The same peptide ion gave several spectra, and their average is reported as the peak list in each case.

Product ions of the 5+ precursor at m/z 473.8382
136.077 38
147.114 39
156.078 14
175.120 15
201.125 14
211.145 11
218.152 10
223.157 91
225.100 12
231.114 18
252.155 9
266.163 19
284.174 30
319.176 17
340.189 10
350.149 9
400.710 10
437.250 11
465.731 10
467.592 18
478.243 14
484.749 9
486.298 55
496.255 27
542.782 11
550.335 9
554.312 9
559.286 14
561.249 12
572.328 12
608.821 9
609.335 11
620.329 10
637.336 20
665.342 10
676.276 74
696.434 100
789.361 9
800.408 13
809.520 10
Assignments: 147.114 [y1], 284.174 [y2], 496.255 [y4], 609.335 [y5], 620.329 [y10++], 561.249 [b5], 676.276 [b6], 789.361 [b7], 266.163 [y2-H2O], 478.243 [y4-H2O], 350.149 [internal PDH]
Peptide matches:
  MRESGDILSHHGWLHLPDHK | high
Mods: none; Chemical formula: C104H157N33O29S; Cleavages seen: 8 of 19

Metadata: Source organism: Escherichia coli. Fragmentation was done with HCD.